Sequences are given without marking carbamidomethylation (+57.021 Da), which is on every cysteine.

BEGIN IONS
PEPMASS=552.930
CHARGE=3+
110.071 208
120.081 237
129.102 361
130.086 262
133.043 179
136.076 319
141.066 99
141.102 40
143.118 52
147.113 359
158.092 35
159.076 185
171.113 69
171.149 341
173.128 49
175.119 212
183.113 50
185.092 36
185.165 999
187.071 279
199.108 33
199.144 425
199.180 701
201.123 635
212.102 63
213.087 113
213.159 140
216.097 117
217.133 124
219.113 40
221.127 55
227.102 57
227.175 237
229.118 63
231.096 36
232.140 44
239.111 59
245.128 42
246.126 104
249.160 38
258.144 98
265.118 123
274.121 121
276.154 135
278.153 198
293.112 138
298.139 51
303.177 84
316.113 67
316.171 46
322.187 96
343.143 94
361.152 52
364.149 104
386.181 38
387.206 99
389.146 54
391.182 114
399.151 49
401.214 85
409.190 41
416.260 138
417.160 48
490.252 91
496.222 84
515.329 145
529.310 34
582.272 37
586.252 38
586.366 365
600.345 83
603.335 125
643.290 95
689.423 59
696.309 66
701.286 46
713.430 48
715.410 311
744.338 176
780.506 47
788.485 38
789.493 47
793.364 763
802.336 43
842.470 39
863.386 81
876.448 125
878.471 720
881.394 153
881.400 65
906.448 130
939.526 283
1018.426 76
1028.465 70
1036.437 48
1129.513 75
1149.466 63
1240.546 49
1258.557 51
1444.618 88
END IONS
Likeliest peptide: VIGEETFHTFSMMK (confident)
Chemical formula: C74H113N17O22S2
Calculated mass: 1655.7688 Da
Observed mass: 1655.768 Da
Order not fixed by the main ion series: V1-I2, G3-E4
Labelled peaks: 147.113 (y1) | 278.153 (y2) | 409.190 (y3) | 496.222 (y4) | 643.290 (y5) | 744.338 (y6) | 881.400 (y7) | 1028.465 (y8) | 1129.513 (y9) | 1258.557 (y10) | 1444.618 (y12) | 213.159 (b2) | 129.102 (y1-H2O) | 130.086 (y1-NH3) | 391.182 (y3-H2O) | 863.386 (y7-H2O) | 1240.546 (y10-H2O) | 185.165 (a2) | 316.113 (GEE internal) | 386.181 (TFH internal) | 417.160 (GEET internal) | 110.071 (imm. H) | 120.081 (imm. F)

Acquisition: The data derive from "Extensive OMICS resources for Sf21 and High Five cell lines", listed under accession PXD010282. Species in the dataset: Spodoptera frugiperda and Trichoplusia ni. Conditions of this sample: strain: Sf21; material: cells; extract: tryptic peptides, high pH reversed-phase prefractionated; method: MaxQuant Andromeda peak list, HCD FTMS. Enzyme used for proteolysis: trypsin. Fragment peaks have been charge-reduced to 1+ wherever their charge could be determined.